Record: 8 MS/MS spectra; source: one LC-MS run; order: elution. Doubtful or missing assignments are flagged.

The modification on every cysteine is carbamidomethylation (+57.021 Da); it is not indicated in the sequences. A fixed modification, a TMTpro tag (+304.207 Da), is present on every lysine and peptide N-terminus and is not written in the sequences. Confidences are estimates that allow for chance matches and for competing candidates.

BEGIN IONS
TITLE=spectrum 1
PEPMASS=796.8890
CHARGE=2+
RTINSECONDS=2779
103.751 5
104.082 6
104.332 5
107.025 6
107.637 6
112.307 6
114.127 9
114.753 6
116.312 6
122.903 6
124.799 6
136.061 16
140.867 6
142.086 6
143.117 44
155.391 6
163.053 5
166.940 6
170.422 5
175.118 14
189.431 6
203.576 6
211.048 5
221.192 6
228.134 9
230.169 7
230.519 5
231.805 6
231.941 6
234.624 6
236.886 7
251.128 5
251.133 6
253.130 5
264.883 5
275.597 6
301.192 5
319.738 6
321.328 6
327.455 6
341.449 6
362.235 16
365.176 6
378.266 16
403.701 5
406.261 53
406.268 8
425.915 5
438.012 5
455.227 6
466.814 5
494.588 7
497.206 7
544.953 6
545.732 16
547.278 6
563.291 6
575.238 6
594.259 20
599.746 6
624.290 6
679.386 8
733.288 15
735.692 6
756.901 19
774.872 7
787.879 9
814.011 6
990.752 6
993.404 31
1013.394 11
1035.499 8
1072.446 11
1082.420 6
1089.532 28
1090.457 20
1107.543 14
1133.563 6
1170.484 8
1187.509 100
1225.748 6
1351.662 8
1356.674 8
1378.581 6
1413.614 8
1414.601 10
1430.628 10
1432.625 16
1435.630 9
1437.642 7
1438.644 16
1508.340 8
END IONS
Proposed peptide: TPPPYSVY(ph)ER
Chance of being right: 0.95
Monoisotopic mass: 1591.7608 Da
Cleavages seen: 5 of 9
Taxon: Homo sapiens
Order not fixed by the main ion series: P4-Y5, S6-E9
Annotation:
y1	175.118
a1	378.266
b1	406.261
internal PPPY	455.227
y7^2	497.206
y8^2	545.732
y9^2	594.259
y5	733.288
precursor-18^2	787.879
y7	993.404
y8-18	1072.446
y8	1090.457
y9-17	1170.484
y9	1187.509

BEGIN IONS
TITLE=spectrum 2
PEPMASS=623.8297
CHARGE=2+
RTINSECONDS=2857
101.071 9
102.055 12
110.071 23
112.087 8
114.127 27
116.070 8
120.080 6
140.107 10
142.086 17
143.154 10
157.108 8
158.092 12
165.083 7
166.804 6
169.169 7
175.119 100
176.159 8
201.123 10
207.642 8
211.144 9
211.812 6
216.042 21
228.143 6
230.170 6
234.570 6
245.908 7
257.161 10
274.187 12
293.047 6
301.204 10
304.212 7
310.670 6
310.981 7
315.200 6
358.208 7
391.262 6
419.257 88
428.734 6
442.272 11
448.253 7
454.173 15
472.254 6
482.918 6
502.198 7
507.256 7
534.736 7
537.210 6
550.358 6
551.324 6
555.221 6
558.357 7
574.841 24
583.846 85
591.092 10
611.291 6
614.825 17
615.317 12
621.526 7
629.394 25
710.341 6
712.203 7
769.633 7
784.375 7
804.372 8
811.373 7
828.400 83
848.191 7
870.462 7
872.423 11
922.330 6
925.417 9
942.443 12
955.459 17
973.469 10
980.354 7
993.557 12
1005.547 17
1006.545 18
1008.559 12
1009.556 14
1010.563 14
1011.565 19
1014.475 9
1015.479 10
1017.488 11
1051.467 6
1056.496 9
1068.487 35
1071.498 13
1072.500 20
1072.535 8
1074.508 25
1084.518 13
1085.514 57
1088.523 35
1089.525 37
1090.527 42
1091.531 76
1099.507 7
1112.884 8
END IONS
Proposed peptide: NPIY(ph)TVR
Chance of being right: 0.99
Monoisotopic mass: 1245.6443 Da
Cleavages seen: 5 of 6
Taxon: Homo sapiens
Order not fixed by the main ion series: P2-I3
Annotation:
immonium R-17	112.087
y1-18	157.108
y1-17	158.092
y1	175.119
immonium Y(ph)	216.042
y2-17	257.161
y2	274.187
y3-17	358.208
a1	391.262
b1	419.257
internal PIY(ph)	454.173
internal PIY(ph)T	555.221
precursor-98^2	574.841
precursor-18^2	614.825
precursor-17^2	615.317
b3	629.394
y6-17	811.373
y6	828.400
b4	872.423
b5-18	955.459
b5	973.469
b6	1072.535

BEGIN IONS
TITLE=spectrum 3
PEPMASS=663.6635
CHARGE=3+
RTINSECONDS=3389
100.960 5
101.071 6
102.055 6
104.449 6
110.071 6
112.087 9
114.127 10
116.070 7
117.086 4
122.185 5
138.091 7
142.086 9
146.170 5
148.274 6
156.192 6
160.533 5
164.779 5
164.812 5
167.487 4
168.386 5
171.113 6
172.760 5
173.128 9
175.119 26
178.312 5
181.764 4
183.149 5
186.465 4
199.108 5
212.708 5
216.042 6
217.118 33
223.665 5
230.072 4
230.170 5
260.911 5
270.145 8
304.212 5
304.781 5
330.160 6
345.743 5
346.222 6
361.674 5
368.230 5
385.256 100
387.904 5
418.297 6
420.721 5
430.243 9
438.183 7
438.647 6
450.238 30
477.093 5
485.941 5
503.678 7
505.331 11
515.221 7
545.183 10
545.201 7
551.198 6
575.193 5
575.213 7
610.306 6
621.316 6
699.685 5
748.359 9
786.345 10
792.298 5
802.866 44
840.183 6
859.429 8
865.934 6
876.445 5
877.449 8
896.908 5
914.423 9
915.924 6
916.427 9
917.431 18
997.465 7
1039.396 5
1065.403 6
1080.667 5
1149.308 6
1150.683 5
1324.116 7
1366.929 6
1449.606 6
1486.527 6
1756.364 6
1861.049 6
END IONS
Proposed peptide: ISY(ph)VQDENRDPIR
Chance of being right: 0.99
Monoisotopic mass: 1987.9689 Da
Cleavages seen: 6 of 12
Taxon: Homo sapiens
Order not fixed by the main ion series: V4-D6, E7-D10, P11-I12
Annotation:
immonium Q	101.071
immonium E	102.055
immonium R-17	112.087
y1	175.119
immonium Y(ph)	216.042
y3-17	368.230
y3	385.256
b1	418.297
y7^2	450.238
b2	505.331
internal DENR	515.221
y10^2	621.316
b3	748.359
y12^2	786.345
b10^2	802.866
y8-17	997.465

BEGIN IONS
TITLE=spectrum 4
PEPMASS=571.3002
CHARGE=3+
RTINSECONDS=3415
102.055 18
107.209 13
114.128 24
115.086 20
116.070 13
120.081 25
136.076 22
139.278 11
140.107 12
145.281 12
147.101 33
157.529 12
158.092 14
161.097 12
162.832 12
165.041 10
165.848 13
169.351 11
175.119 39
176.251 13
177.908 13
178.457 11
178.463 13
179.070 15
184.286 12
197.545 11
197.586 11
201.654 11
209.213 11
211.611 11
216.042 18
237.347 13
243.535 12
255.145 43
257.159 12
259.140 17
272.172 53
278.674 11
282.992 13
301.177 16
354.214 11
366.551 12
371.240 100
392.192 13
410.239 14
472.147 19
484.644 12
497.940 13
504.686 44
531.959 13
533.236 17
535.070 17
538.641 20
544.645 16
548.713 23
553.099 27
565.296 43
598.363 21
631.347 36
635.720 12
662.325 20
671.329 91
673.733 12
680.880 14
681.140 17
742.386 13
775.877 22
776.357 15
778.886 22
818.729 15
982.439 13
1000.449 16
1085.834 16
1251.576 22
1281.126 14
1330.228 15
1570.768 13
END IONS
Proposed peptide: RPGPGTLY(ph)DVPR
Chance of being right: 0.90
Monoisotopic mass: 1710.8779 Da
Cleavages seen: 5 of 11
Taxon: Homo sapiens
Order not fixed by the main ion series: P2-P4, G5-D9
Annotation:
immonium Y	136.076
y1-17	158.092
y1	175.119
immonium Y(ph)	216.042
y2-17	255.145
y2	272.172
y3-17	354.214
y3	371.240
internal LY(ph)D	472.147
precursor-98^3	538.641
precursor-18^3	565.296
b3-17	598.363
b9-18^2	662.325
b9^2	671.329
y8-18	982.439
y8	1000.449
y11	1251.576

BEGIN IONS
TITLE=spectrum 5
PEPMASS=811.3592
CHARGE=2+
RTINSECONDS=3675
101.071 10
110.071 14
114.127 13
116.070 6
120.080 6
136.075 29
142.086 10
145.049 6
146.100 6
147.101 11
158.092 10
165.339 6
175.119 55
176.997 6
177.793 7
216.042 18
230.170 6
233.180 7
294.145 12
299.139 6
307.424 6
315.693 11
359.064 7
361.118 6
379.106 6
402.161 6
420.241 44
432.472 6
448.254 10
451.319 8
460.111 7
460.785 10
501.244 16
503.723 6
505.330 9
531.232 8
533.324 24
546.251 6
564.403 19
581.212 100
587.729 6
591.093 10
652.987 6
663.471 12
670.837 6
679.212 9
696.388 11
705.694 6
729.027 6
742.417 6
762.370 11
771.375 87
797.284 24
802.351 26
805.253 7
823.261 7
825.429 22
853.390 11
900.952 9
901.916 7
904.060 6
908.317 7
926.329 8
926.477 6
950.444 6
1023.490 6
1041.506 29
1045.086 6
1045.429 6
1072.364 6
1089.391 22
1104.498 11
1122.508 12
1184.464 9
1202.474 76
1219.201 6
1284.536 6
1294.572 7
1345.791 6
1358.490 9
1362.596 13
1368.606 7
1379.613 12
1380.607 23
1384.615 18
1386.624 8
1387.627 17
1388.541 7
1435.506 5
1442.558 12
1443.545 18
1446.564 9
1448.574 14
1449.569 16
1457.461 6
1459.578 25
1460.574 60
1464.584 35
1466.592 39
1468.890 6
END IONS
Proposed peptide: DIYETDY(ph)YR
Chance of being right: 0.80
Also possible: DIYETDYY(ph)R, 0.15
Annotation (top candidate):
immonium Y	136.075
y1-17	158.092
y1	175.119
immonium Y(ph)	216.042
b1	420.241
internal TDY(ph)	460.111
a2	505.330
b2	533.324
y3	581.212
y4-17	679.212
b3	696.388
precursor-98^2	762.370
y5	797.284
precursor-18^2	802.351
b4	825.429
y6-18	908.317
y6	926.329
b5	926.477
b6-18	1023.490
b6	1041.506
y7-17	1072.364
y7	1089.391
y8-18	1184.464
y8	1202.474
b7	1284.536

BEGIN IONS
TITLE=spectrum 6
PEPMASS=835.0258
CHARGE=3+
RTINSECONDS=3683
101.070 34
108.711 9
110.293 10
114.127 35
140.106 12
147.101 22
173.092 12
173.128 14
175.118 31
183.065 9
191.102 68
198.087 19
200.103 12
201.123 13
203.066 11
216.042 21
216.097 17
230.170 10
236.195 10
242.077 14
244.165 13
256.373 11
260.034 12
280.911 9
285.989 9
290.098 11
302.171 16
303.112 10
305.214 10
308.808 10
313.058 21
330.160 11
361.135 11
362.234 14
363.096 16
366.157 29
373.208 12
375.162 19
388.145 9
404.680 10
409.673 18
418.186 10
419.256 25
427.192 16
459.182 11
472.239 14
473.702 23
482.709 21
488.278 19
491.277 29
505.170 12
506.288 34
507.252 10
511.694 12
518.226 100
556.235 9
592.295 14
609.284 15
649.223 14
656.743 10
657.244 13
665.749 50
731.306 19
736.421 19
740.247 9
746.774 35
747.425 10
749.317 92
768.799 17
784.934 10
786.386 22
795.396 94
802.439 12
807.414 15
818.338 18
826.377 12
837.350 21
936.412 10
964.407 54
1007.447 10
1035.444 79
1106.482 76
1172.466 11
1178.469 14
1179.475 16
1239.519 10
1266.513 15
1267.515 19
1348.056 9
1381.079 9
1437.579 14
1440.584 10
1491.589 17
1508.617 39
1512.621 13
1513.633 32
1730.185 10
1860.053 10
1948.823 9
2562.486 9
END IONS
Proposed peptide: GGSY(ph)SQAACSDSAQGSDVSLTA
Chance of being right: 0.90
Monoisotopic mass: 2502.0542 Da
Cleavages seen: 9 of 21
Taxon: Homo sapiens
Order not fixed by the main ion series: S5-Q6, S10-L20, T21-A22
Annotation:
immonium Q	101.070
y2-18	173.092
y2	191.102
immonium Y(ph)	216.042
internal SDS	290.098
internal SLT	302.171
internal AAC	303.112
cleaved tag	305.214
internal SDSA	361.135
b1	362.234
internal CSD	363.096
y4-18	373.208
internal QGSD	388.145
b2	419.256
b3-18	488.278
b3	506.288
b4-18	731.306
b4	749.317
b5-18	818.338
a6	936.412
b6	964.407
a7	1007.447
b7	1035.444
b8	1106.482
b9	1266.513
b9+i	1267.515

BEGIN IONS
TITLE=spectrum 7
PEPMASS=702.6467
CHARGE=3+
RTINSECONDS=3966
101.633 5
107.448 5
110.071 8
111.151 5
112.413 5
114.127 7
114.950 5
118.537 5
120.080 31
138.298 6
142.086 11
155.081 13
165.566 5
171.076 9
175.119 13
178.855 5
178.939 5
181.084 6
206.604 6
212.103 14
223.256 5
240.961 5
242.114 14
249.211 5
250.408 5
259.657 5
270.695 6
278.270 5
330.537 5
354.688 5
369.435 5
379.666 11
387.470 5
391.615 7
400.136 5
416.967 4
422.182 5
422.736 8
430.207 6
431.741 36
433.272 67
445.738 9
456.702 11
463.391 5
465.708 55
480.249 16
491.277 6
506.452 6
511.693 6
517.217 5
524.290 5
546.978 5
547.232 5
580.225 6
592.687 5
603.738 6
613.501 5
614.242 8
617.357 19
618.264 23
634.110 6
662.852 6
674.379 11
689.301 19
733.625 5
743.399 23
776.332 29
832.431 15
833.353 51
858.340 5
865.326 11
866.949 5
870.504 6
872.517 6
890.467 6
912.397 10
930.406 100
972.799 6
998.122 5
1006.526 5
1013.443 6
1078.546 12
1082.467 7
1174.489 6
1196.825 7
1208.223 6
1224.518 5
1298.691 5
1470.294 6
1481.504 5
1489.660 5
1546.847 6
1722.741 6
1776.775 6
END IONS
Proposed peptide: QPSGS(ph)FSTPGSATY(ph)VR
Chance of being right: 0.75
Also possible: QPSGSFST(ph)PGSATY(ph)VR, 0.20
Taxon: Homo sapiens
Annotation (top candidate):
immonium F	120.080
internal PG	155.081
y1	175.119
internal PSG	242.114
y6-18^2	379.666
b1	433.272
y8-18^2	456.702
y8^2	465.708
y3	517.217
b3	617.357
y4	618.264
b4	674.379
y5	689.301
b5-98	743.399
y6	776.332
y7	833.353
b6-98	890.467
y8-18	912.397
y8	930.406
y9-18	1013.443
b8-98	1078.546

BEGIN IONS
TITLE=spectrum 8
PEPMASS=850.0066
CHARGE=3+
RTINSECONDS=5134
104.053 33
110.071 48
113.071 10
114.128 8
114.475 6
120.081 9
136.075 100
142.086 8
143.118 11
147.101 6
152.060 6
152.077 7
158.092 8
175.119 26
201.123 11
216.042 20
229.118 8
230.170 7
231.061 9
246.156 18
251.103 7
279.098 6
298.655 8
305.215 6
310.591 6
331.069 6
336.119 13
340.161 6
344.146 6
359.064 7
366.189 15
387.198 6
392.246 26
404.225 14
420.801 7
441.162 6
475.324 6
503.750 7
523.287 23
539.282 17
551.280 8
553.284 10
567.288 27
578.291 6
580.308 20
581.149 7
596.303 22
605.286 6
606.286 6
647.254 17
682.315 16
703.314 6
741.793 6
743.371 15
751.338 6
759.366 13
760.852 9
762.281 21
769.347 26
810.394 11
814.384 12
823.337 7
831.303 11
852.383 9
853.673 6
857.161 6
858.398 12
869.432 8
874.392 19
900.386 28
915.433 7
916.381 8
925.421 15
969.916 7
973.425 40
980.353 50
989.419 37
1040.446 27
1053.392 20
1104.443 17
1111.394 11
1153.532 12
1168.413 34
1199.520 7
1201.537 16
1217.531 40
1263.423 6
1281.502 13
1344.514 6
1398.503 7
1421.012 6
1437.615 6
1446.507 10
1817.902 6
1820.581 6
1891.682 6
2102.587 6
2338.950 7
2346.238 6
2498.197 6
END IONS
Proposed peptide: SM(ox)GYDDLDYGMMSDY(ph)GTAR
Chance of being right: 0.98
Monoisotopic mass: 2546.9966 Da
Cleavages seen: 16 of 18
Taxon: Homo sapiens
Order not fixed by the main ion series: M12-S13, G16-T17
Annotation:
immonium M	104.053
immonium Y	136.075
y1-17	158.092
y1	175.119
internal DL-28	201.123
immonium Y(ph)	216.042
internal DL	229.118
internal DD	231.061
y2	246.156
internal YD-28	251.103
internal YD	279.098
cleaved tag	305.215
internal DY(ph)-28	331.069
internal GYD	336.119
internal DDL	344.146
internal DY(ph)	359.064
y4-17	387.198
b1	392.246
y4	404.225
b2	539.282
b3-18	578.291
b3	596.303
y5	647.254
b4	759.366
y6	762.281
b5-64	810.394
y7-18	831.303
b5	874.392
b6-64	925.421
y8	980.353
b6	989.419
y9	1111.394
b8-64	1153.532
y10	1168.413
b8-18	1199.520
b8	1217.531
b10	1437.615
y12	1446.507

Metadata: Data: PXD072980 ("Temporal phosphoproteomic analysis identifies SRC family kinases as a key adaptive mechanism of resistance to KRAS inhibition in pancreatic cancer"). Sample: Homo sapiens. The study asks how KRAS-mutant pancreatic cancer cells adapt to (K)RAS inhibitors, using temporal phosphotyrosine profiling after treatment of cell lines and patient-derived models. Treatment time points are multiplexed with TMT, so each run holds several conditions of one model. Conditions of this sample: strain: SU.86.86; material: pancreatic cancer cells. Peptides were produced with trypsin as the protease. These are HCD spectra acquired on Orbitrap Exploris 480.